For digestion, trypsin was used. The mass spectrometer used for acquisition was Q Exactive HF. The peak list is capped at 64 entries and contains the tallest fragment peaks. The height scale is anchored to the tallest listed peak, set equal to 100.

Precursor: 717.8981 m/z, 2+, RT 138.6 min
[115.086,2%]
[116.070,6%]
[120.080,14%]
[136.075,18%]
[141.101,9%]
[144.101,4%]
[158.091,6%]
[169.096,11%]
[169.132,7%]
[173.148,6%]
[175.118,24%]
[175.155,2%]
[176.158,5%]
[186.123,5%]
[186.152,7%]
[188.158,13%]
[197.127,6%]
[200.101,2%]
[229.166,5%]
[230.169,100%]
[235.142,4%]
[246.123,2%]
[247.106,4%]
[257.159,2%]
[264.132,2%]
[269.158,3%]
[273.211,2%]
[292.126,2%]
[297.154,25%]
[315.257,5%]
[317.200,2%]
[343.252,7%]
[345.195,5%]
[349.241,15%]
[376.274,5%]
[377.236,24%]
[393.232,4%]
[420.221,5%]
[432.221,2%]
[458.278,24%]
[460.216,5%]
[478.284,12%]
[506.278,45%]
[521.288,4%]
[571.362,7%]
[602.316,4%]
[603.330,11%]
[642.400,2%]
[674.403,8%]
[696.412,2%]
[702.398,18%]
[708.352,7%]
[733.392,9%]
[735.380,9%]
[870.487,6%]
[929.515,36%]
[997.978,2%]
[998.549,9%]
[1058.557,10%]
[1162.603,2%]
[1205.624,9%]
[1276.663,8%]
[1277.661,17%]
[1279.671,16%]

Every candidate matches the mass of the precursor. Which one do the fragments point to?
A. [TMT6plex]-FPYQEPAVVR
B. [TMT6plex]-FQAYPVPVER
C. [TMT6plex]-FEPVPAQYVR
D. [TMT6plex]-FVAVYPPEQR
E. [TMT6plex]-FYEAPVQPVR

The answer is C. Count the b and y ions that match: 3 for A, 4 for B, 10 for C, 4 for D and 3 for E.

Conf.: near certain
Assignments: 120.08 -> immonium F | 136.08 -> immonium Y | 141.10 -> int. PA-CO | 158.09 -> y1-NH3 | 169.10 -> int. PA | 169.13 -> int. PV-CO | 175.12 -> y1 | 197.13 -> int. PV | 200.10 -> int. AQ | 230.17 -> tag ion | 257.16 -> y2-NH3 | 264.13 -> int. QY-CO | 292.13 -> int. QY | 297.15 -> int. PAQ | 349.24 -> a1 | 377.24 -> b1 | 420.22 -> y3-NH3 | 460.22 -> int. PAQY | 478.28 -> a2 | 506.28 -> b2 | 603.33 -> b3 | 674.40 -> a4 | 702.40 -> b4 | 733.39 -> y6 | 870.49 -> b6 | 929.52 -> y8 | 998.55 -> b7 | 1058.56 -> y9